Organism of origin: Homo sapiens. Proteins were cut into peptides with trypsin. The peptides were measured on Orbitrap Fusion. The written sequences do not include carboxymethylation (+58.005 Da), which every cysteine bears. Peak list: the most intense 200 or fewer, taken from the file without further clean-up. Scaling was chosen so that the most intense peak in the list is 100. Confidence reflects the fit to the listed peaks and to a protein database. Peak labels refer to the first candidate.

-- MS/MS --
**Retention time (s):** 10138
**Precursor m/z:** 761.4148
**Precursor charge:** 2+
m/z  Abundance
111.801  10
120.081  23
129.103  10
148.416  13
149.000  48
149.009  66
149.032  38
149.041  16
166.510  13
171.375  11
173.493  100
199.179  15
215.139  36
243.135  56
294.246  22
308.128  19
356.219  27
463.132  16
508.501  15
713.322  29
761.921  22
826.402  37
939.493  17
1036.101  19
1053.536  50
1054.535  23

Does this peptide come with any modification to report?
No, none.

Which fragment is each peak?
308.128 -> y2 +CK, 713.322 -> y5 +EYL, 826.402 -> y6 +I, 939.493 -> y7 +L, 1053.536 -> y8 +N, 243.135 -> b2 +EL, 356.219 -> b3 +L, 129.103 -> y1-H2O, 215.139 -> a2, 1054.535 -> y8 13C

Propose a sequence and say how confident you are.
ELLLNLIEYLCK
Match confidence: 99%

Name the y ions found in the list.
y2, y5, y6, y7 and y8.

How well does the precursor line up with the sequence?
The m/z should be 761.4153 in theory, so the error is -0.6 ppm.

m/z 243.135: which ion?
m/z 243.135 corresponds to b2, i.e. the first 2 residues (EL), charge 1+.

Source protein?
Carboxypeptidase D (CPD, O75976), residues 572 to 583.